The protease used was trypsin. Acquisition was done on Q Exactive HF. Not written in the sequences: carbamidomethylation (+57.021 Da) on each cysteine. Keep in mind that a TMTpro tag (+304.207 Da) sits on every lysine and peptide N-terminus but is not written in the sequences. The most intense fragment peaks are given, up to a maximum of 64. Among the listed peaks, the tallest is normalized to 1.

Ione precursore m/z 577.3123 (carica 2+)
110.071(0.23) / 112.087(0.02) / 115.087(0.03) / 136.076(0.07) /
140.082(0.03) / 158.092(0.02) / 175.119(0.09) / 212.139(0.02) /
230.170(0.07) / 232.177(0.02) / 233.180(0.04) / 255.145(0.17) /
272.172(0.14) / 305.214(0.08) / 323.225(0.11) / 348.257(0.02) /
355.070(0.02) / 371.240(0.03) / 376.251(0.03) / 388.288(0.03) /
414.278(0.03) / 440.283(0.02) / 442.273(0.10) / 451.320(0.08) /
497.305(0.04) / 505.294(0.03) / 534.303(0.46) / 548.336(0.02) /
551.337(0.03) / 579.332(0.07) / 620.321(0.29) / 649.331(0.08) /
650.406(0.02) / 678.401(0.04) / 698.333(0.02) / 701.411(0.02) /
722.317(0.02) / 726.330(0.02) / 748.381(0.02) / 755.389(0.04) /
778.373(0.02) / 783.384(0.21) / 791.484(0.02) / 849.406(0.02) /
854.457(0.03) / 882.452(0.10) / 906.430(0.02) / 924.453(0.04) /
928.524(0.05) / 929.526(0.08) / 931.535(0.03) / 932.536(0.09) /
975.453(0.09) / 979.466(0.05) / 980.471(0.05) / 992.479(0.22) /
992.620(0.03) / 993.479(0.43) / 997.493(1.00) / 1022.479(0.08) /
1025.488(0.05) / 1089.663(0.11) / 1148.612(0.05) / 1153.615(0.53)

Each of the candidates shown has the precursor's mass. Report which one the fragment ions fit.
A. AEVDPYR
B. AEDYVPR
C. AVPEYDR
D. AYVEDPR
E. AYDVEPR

Option B, AEDYVPR.

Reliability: secure
Peaks accounted for: parent (1153.615), y4 (534.303), b3 (620.321), b4 (783.384), y2-NH3 (255.145), y2 (272.172), b5 (882.452), y1 (175.119), intact tag (305.214), y5 (649.331), Imm-Y (136.076), a4 (755.389), b1 (376.251), a5 (854.457), b2 (505.294), y3 (371.240), y1-NH3 (158.092), Imm-R-NH3 (112.087), y6 (778.373), a1 (348.257)